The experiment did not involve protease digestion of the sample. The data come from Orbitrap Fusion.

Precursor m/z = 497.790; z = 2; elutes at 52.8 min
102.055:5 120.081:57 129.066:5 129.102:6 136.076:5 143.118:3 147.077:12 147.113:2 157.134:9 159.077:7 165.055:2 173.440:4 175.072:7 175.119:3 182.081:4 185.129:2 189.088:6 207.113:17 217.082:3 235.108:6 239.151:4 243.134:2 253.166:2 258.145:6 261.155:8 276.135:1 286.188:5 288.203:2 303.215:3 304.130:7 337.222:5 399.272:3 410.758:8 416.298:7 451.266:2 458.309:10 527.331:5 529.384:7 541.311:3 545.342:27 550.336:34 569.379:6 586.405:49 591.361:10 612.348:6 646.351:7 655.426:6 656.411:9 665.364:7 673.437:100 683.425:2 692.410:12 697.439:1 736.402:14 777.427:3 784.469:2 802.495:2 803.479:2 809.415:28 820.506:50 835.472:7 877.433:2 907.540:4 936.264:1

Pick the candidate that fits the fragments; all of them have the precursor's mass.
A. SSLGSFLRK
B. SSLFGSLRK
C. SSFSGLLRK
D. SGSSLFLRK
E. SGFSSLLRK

The peptide is SSFSGLLRK (C).

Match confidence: 99%
Ions assigned: 120.081 = Imm-F | 129.102 = y_1-H2O | 147.077 = a_2 | 147.113 = y_1 | 175.072 = b_2 | 207.113 = internal SF-CO | 235.108 = internal SF | 258.145 = internal SGL | 286.188 = y_2-NH3 | 303.215 = y_2 | 304.130 = b_3-H2O | 337.222 = y_6^2+ | 399.272 = y_3-NH3 | 410.758 = y_7^2+ | 416.298 = y_3 | 529.384 = y_4 | 569.379 = y_5-NH3 | 586.405 = y_5 | 655.426 = y_6-H2O | 656.411 = y_6-NH3 | 673.437 = y_6 | 802.495 = y_7-H2O | 803.479 = y_7-NH3 | 820.506 = y_7 | 907.540 = y_8